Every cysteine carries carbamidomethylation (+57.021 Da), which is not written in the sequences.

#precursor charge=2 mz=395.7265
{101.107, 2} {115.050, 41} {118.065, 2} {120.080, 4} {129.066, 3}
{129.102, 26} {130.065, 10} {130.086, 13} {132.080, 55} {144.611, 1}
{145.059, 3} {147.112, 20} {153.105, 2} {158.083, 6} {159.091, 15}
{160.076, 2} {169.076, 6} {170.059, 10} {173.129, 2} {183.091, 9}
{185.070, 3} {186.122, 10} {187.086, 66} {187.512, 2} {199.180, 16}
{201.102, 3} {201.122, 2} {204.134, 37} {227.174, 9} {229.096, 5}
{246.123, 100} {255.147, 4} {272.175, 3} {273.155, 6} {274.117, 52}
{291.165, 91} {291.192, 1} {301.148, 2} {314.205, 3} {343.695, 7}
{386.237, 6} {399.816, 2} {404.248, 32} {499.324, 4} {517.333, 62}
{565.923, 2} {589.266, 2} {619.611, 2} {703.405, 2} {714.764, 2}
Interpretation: SWLLSGK
Conf.: moderate, 70%
Alternative assignments: SWLISGK, very low, 25%
Neutral mass: 789.438 Da
Fragment matches for the leading candidate: y1 at 147.112 | y2 at 204.134 | y3 at 291.165 | y4 at 404.248 | y5 at 517.333 | y6 at 703.405 | b2 at 274.117 | y1-H2O at 129.102 | y1-NH3 at 130.086 | y2-H2O at 186.122 | y3-H2O at 273.155 | y4-H2O at 386.237 | y5-H2O at 499.324 | y6-NH3^2 at 343.695 | a2 at 246.123 | internal-SG at 145.059 | internal-LS-CO at 173.129 | internal-LL-CO at 199.180 | internal-LS at 201.122 | internal-LL at 227.174 | internal-LLS at 314.205 | imm K at 101.107 | imm W at 159.091

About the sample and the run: Digestion enzyme: trypsin. Setup: Q Exactive, HCD.